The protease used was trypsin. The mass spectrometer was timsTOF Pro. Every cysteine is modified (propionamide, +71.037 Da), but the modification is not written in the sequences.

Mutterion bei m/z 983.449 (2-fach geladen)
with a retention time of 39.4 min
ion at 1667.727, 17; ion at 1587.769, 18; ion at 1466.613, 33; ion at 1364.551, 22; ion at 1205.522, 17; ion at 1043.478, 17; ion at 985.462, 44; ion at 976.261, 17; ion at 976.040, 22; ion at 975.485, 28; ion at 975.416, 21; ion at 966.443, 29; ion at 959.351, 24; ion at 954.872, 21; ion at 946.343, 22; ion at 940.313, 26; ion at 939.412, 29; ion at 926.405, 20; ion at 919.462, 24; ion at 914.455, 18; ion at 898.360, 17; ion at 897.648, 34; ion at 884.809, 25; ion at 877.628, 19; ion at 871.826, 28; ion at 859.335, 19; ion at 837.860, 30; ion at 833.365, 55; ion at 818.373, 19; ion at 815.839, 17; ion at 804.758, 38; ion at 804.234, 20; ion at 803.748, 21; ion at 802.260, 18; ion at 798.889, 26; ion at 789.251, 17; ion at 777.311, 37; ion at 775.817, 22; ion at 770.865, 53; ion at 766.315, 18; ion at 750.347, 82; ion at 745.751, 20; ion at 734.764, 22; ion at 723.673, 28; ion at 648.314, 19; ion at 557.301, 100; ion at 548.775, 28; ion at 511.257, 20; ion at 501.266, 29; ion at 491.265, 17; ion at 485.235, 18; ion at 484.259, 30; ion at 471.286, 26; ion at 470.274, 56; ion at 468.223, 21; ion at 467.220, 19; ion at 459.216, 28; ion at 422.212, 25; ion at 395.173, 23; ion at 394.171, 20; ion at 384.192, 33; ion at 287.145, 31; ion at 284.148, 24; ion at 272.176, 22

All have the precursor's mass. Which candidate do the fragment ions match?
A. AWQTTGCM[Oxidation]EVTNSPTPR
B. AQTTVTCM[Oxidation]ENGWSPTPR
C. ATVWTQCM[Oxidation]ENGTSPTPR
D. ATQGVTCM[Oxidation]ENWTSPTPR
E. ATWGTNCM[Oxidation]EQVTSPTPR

AQTTVTCM[Oxidation]ENGWSPTPR, candidate B. Matched b and y ions by option: 3 for A, 8 for B, 3 for C, 4 for D and 3 for E.

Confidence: 99%
Peak identities: 272.18 [y2 +PR], 470.27 [y4 +PT], 557.30 [y5 +S], 914.46 [y8 +NGW], 1043.48 [y9 +E], 1364.55 [y11 +CM[Oxidation]], 833.37 [y14++ +TVT], 501.27 [b5], 939.41 [y16-NH3++], 384.19 [b4-H2O]